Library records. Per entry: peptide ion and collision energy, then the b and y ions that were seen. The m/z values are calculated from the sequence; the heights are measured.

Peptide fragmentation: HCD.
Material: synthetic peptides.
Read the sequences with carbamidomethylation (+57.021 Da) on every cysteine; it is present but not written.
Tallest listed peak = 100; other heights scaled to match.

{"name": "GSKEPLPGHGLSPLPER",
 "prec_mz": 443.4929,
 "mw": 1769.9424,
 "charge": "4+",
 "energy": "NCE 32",
 "msms": [[145.06, 1, "b2"], [175.12, 26, "y1"], [201.11, 11, "y3++"], [250.13, 2, "b5++"], [273.16, 6, "b3"], [304.16, 7, "y2"], [306.67, 1, "b6++"], [401.21, 100, "y3"], [452.24, 4, "b9++"], [480.75, 6, "b10++"], [499.25, 6, "b5"], [503.28, 4, "y9++"], [514.30, 3, "y4"], [537.29, 6, "b11++"], [580.31, 3, "y11++"], [580.81, 35, "b12++"], [611.35, 3, "y5"], [612.34, 6, "b6"], [698.38, 2, "y6"], [868.49, 3, "y8"]]}

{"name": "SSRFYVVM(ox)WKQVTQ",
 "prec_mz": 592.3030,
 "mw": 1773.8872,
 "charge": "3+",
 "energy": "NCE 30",
 "msms": [[147.08, 100, "y1"], [248.12, 51, "y2"], [321.16, 4, "b5++"], [331.17, 6, "b3"], [347.19, 2, "y3"], [370.69, 8, "b6++"], [420.22, 5, "b7++"], [468.73, 3, "y7++"], [475.25, 3, "y4"], [478.24, 4, "b4"], [493.74, 4, "b8++"], [518.27, 1, "y8++"], [586.78, 1, "b9++"], [603.35, 12, "y5"], [641.30, 26, "b5"], [650.83, 3, "b10++"], [714.86, 29, "b11++"], [740.37, 70, "b6"], [764.39, 19, "b12++"], [789.43, 19, "y6"], [800.92, 5, "y12++"], [814.92, 10, "b13++"], [839.44, 43, "b7"], [936.46, 12, "y7"], [986.48, 19, "b8"], [1035.53, 3, "y8"], [1172.56, 11, "b9"], [1300.65, 4, "b10"]]}

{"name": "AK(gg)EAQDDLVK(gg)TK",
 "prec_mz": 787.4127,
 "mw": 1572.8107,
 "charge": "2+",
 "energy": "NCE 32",
 "msms": [[147.11, 8, "y1"], [248.16, 31, "y2"], [314.18, 35, "b2"], [443.22, 42, "b3"], [490.30, 87, "y3"], [514.26, 14, "b4"], [589.37, 27, "y4"], [642.32, 14, "b5"], [702.45, 25, "y5"], [751.89, 21, "y11++"], [757.35, 8, "b6"], [817.48, 30, "y6"], [872.37, 7, "b7"], [932.50, 43, "y7"], [985.46, 9, "b8"], [1060.56, 40, "y8"], [1084.53, 13, "b9"], [1131.60, 75, "y9"], [1260.64, 100, "y10"], [1326.66, 8, "b10"]]}

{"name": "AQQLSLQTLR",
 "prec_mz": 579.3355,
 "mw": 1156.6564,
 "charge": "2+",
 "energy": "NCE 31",
 "msms": [[175.12, 12, "y1"], [200.10, 50, "b2"], [288.20, 6, "y2"], [328.16, 30, "b3"], [389.25, 16, "y3"], [441.25, 5, "b4"], [517.31, 24, "y4"], [630.39, 22, "y5"], [717.43, 97, "y6"], [830.51, 74, "y7"], [958.57, 100, "y8"]]}

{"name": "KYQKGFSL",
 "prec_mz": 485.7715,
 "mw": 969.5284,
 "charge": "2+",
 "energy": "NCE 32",
 "msms": [[132.10, 47, "y1"], [219.13, 100, "y2"], [292.17, 18, "b2"], [366.20, 4, "y3"], [376.71, 10, "b6++"], [420.22, 59, "b3"], [421.72, 4, "y7++"], [548.32, 18, "b4"], [551.32, 88, "y5"], [605.34, 10, "b5"], [679.38, 43, "y6"], [752.41, 22, "b6"], [839.44, 10, "b7"], [842.44, 80, "y7"]]}

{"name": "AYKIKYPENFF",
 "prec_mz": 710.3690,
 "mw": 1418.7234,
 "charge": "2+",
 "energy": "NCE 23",
 "msms": [[166.09, 6, "y1"], [235.11, 13, "b2"], [313.15, 25, "y2"], [363.20, 17, "b3"], [427.20, 6, "y3"], [476.29, 40, "b4"], [497.27, 4, "b8++"], [554.30, 16, "b9++"], [556.24, 2, "y4"], [593.32, 67, "y9++"], [604.38, 19, "b5"], [627.83, 100, "b10++"], [653.29, 52, "y5"], [674.85, 13, "y10++"], [767.45, 39, "b6"], [816.36, 36, "y6"], [864.50, 2, "b7"], [944.45, 37, "y7"], [993.54, 12, "b8"], [1057.54, 47, "y8"], [1107.58, 17, "b9"], [1185.63, 19, "y9"], [1254.65, 3, "b10"]]}

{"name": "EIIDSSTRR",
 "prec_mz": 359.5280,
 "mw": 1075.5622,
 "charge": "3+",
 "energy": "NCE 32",
 "msms": [[175.12, 23, "y1"], [216.64, 1, "y3++"], [243.13, 1, "b2"], [260.15, 5, "y4++"], [303.67, 100, "y5++"], [361.18, 77, "y6++"], [417.73, 54, "y7++"], [474.27, 2, "y8++"], [519.30, 2, "y4"], [606.33, 4, "y5"], [721.36, 4, "y6"]]}

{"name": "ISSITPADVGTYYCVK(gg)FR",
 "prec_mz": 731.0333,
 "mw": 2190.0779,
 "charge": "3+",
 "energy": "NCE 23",
 "msms": [[175.12, 6, "y1"], [201.12, 28, "b2"], [288.16, 3, "b3"], [322.19, 4, "y2"], [493.75, 4, "y6++"], [502.29, 10, "b5"], [564.33, 5, "y3"], [575.28, 25, "y7++"], [663.39, 4, "y4"], [785.40, 3, "b8"], [823.42, 12, "y5"], [845.41, 100, "y13++"], [895.93, 72, "y14++"], [952.47, 7, "y15++"], [986.49, 15, "y6"], [995.99, 30, "y16++"], [1039.50, 24, "y17++"], [1149.55, 23, "y7"], [1307.62, 10, "y9"], [1406.69, 3, "y10"]]}

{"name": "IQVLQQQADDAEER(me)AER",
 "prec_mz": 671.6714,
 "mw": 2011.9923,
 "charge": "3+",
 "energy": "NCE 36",
 "msms": [[175.12, 16, "y1"], [242.15, 100, "b2"], [273.16, 3, "y4++"], [304.16, 2, "y2"], [337.68, 6, "y5++"], [341.22, 34, "b3"], [375.20, 6, "y3"], [437.72, 32, "y7++"], [454.30, 2, "b4"], [495.24, 35, "y8++"], [545.32, 7, "y4"], [552.75, 7, "y9++"], [588.27, 14, "y10++"], [652.30, 17, "y11++"], [674.36, 6, "y5"], [716.33, 23, "y12++"], [780.36, 34, "y13++"], [836.90, 72, "y14++"], [874.44, 15, "y7"], [886.43, 85, "y15++"], [950.46, 7, "y16++"], [989.46, 8, "y8"], [1104.49, 2, "y9"], [1175.53, 1, "y10"]]}

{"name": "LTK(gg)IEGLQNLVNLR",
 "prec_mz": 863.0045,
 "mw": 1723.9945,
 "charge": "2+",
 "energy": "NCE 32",
 "msms": [[175.12, 11, "y1"], [215.14, 5, "b2"], [288.20, 4, "y2"], [402.25, 19, "y3"], [457.28, 32, "b3"], [501.31, 12, "y4"], [570.36, 10, "b4"], [614.40, 6, "y5"], [699.40, 7, "b5"], [728.44, 17, "y6"], [755.94, 12, "y12++"], [756.43, 4, "b6"], [806.46, 8, "y13++"], [856.50, 29, "y7"], [969.58, 11, "y8"], [1026.61, 68, "y9"], [1155.65, 100, "y10"], [1268.73, 59, "y11"]]}

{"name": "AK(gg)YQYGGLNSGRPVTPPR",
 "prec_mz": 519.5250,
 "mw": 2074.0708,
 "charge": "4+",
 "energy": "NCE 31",
 "msms": [[175.12, 3, "y1"], [272.17, 1, "y2"], [303.16, 1, "b4++"], [314.18, 7, "b2"], [369.22, 5, "y3"], [440.26, 10, "y8++"], [470.27, 2, "y4"], [477.25, 5, "b3"], [483.78, 29, "y9++"], [540.80, 100, "y10++"], [597.34, 10, "y11++"], [605.30, 14, "b4"], [625.85, 37, "y12++"], [654.36, 66, "y13++"], [666.39, 6, "y6"], [735.89, 24, "y14++"], [768.37, 3, "b5"], [882.41, 13, "b7"]]}

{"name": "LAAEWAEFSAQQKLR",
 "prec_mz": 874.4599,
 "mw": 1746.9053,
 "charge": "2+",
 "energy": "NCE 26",
 "msms": [[682.36, 33, "y11++"], [746.88, 33, "y12++"], [782.40, 67, "y13++"], [830.48, 67, "y7"], [977.55, 67, "y8"], [1106.60, 67, "y9"], [1177.63, 100, "y10"], [1363.71, 33, "y11"]]}